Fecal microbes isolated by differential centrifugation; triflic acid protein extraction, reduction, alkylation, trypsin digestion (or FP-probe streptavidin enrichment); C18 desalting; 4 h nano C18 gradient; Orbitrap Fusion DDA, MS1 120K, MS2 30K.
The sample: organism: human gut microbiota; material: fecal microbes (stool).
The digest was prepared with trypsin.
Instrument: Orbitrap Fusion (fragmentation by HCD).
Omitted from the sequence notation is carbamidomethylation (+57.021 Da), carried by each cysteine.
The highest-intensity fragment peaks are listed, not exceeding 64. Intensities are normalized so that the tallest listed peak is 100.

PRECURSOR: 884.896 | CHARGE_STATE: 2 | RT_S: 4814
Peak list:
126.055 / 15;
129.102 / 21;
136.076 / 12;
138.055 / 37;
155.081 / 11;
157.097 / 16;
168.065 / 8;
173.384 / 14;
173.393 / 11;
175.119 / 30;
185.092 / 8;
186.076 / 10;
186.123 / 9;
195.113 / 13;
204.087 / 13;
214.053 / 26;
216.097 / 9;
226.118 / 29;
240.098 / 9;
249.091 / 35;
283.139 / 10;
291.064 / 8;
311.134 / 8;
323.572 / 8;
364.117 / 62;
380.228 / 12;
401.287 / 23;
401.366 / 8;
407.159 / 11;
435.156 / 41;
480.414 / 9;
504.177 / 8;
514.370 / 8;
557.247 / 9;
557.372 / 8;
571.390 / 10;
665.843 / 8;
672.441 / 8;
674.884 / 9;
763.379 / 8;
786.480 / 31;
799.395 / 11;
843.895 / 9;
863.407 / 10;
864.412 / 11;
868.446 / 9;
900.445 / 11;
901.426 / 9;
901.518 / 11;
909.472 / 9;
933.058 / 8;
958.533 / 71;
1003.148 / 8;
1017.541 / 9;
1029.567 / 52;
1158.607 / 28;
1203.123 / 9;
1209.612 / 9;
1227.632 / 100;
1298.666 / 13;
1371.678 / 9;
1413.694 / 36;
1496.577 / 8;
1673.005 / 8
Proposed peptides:
#1 TM(ox)DSCEAGDNTGLLLR (secure, 99%)
Modified residues: oxidation on M2 | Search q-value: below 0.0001 | Neutral mass: 1767.777 Da
What each peak is:
ion	m/z
y1	175.119
b2-CH4SO	185.092
b2	249.091
b3	364.117
y3	401.287
y4	514.370
y5	571.390
y6	672.441
y7	786.480
y8	901.518
y9	958.533
y10	1029.567
y11	1158.607